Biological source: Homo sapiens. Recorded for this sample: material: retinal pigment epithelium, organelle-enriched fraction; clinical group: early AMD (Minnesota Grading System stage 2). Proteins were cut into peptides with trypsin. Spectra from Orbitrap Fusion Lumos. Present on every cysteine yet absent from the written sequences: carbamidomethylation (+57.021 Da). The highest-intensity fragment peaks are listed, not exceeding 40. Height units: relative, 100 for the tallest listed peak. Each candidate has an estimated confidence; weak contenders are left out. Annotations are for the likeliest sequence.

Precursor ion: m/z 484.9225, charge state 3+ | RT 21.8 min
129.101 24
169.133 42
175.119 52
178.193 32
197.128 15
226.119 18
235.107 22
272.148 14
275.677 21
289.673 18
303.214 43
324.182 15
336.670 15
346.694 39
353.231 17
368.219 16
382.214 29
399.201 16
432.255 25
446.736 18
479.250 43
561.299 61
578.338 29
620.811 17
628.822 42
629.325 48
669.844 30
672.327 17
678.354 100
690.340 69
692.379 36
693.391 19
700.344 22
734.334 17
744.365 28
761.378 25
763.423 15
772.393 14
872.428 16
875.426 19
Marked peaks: 169.133 (a(2)), 175.119 (y(1)), 197.128 (b(2)), 226.119 (PQ internal), 272.148 (y(4)-H2O^2), 289.673 (b(5)^2), 303.214 (y(2)), 336.670 (y(5)-H2O^2), 346.694 (b(6)^2), 353.231 (b(3)), 382.214 (b(7)^2), 432.255 (y(3)), 446.736 (b(8)^2), 479.250 (prec-NH3^3), 561.299 (y(4)), 578.338 (b(5)), 628.822 (y(10)^2), 629.325 (y(10)^2 M+1), 669.844 (y(11)-NH3^2), 672.327 (y(5)-H2O), 678.354 (y(11)^2), 690.340 (y(5)), 692.379 (b(6)), 761.378 (y(6)), 763.423 (b(7)), 875.426 (y(7))
Assignment: PVRPQNAEEEKR 0.99
Monoisotopic mass: 1451.7481 Da; Explained intensity: 76%; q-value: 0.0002; Taxon: Homo sapiens; Observed mass: 1451.746 Da; Peptide ends: one end was not made by the enzyme; Order taken from the database: P4-Q5